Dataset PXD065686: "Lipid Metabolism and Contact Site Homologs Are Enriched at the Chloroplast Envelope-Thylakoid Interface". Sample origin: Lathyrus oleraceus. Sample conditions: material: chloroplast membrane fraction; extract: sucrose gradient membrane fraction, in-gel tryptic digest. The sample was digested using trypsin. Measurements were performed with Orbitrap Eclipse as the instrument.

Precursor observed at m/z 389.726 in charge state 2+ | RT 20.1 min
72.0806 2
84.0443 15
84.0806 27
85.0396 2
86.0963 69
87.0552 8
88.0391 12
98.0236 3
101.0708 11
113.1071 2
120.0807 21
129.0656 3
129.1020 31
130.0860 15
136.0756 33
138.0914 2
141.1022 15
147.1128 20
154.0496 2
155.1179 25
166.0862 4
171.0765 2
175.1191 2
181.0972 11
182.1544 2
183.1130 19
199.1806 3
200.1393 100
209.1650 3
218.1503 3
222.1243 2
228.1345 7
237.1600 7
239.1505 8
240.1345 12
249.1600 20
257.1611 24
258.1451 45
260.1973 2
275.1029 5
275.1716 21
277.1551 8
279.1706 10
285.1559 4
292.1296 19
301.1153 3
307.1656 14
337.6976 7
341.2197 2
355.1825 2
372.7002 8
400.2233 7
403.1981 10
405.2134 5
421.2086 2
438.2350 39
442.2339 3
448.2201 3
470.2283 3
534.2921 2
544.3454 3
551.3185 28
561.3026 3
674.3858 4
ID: NLLSGFK (likely, 75%)
Neutral mass: 777.437 Da
Labelled peaks:
ion	m/z
y1	147.1128
y4	438.2350
y5	551.3185
b2	228.1345
b3	341.2197
y1-18	129.1020
y1-17	130.0860
y2-17	277.1551
y4-17	421.2086
y5-17	534.2921
a1	87.0552
a2	200.1393
int(LSG-18)	240.1345
int(LSG)	258.1451
int(SGF)	292.1296
int(LSGF)	405.2134
Imm-K-17	84.0806
Imm-L/I	86.0963
Imm-F	120.0807